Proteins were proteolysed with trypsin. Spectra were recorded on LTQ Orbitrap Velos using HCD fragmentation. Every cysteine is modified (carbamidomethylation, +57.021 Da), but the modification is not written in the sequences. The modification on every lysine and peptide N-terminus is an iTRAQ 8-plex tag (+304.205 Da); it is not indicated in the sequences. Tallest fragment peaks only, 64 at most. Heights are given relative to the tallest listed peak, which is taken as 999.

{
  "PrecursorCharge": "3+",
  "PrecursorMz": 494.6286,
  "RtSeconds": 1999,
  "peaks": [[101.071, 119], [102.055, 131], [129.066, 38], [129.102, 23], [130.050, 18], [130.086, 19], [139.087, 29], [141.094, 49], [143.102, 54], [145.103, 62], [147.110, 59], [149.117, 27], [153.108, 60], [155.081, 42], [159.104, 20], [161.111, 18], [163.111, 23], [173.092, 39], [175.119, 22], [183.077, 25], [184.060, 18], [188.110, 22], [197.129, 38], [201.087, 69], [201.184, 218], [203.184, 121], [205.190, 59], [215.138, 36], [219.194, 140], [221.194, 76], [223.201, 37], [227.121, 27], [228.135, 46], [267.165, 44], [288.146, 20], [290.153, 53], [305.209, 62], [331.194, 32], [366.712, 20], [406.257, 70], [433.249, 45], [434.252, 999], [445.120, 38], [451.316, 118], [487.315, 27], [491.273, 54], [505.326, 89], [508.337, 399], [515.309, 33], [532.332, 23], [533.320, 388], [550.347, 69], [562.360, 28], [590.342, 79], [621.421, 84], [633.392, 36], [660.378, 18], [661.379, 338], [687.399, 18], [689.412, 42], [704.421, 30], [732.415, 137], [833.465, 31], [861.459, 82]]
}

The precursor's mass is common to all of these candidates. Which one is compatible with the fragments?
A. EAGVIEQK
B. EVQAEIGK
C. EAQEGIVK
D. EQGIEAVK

EVQAEIGK, candidate B. For the b and y ions, the match counts are 3 for A, 8 for B, 2 for C and 5 for D.

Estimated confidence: near certain, 99%
Assignments: 101.071 [imm Q] | 102.055 [imm E] | 173.092 [int(AE-CO)] | 183.077 [int(AE-H2O)] | 201.087 [int(AE)] | 228.135 [int(VQ)] | 305.209 [cleaved tag] | 406.257 [a1] | 434.252 [b1] | 451.316 [y1] | 505.326 [a2] | 508.337 [y2] | 515.309 [b2-H2O] | 533.320 [b2] | 621.421 [y3] | 661.379 [b3] | 704.421 [a4] | 732.415 [b4] | 833.465 [a5] | 861.459 [b5]